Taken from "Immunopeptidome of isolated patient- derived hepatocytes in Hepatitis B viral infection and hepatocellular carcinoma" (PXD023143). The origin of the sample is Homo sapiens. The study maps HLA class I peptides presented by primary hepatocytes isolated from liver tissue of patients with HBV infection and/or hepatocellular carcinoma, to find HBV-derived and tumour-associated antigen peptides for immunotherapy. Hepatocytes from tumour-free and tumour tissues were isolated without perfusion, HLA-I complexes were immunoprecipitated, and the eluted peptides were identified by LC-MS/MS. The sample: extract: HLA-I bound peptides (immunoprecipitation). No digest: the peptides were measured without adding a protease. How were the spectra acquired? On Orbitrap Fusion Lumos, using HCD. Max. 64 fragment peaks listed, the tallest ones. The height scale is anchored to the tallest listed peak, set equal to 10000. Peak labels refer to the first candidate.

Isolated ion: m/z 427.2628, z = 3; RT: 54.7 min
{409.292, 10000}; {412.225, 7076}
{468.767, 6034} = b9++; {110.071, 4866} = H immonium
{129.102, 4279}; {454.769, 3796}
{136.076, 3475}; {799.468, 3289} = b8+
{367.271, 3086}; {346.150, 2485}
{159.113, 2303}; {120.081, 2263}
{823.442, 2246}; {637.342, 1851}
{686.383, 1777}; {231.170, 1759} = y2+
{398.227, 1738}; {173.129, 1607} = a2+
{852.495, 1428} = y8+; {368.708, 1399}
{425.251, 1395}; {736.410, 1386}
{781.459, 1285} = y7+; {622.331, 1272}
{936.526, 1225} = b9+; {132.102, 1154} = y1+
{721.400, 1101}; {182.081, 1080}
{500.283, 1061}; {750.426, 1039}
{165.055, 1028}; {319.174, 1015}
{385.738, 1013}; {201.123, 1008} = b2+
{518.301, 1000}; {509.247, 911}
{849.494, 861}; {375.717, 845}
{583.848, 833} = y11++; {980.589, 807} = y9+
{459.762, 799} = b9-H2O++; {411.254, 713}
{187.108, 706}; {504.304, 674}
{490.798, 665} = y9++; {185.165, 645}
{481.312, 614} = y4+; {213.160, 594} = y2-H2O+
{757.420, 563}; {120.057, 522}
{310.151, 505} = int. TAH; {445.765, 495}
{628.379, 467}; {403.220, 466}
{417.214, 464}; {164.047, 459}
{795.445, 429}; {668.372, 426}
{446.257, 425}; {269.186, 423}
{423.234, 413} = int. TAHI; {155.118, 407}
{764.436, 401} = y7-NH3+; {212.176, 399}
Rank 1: LSVKAQTAHIVL [almost certain]
PTMs: none; Calculated mass: 1278.7660 Da; Source protein: Carbamoyl-phosphate synthase [ammonia], mitochondrial (CPS1, P31327); Protein positions: 39-50